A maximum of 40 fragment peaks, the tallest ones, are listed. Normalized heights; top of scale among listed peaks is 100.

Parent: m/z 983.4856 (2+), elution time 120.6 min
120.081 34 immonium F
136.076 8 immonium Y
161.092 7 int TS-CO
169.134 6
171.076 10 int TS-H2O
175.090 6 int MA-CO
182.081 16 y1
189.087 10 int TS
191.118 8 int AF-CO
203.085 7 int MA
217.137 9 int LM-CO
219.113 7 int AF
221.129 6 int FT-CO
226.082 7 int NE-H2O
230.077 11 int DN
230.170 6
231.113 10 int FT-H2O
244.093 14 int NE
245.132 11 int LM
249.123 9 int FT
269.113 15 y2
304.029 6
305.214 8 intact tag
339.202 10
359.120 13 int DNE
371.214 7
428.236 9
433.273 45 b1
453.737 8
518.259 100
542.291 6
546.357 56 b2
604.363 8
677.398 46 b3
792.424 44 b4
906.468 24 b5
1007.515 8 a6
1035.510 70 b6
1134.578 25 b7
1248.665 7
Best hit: [+304.2071]-QLMDNEVLMAFTSY
Estimated probability: 0.99
Modified residues: a TMTpro tag on the N-terminus
Error: +0.9 ppm
Intensity explained: 76%
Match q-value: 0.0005
Source protein: Microsomal glutathione S-transferase 1 (Mgst1, P08011)
Location: 6-19
Organism: Rattus norvegicus
Termini: one end was not made by the enzyme
Order not shown by the fragments: L8-T12

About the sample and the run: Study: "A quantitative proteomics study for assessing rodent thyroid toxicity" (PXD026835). Sample: Rattus norvegicus. Tissue lysed in RIPA buffer with inhibitors; SP3 digestion with trypsin; TMTpro 16-plex labelling; two fractions; nano-LC (UltiMate 3000, NanoMate ESI) on Q Exactive HF, top-15 data-dependent acquisition. Conditions of this sample: strain: Wistar (RjHan:WI), male; material: liver; fraction: 2. Peptides were produced with trypsin as the protease. Fragmentation: HCD; instrument: Q Exactive HF.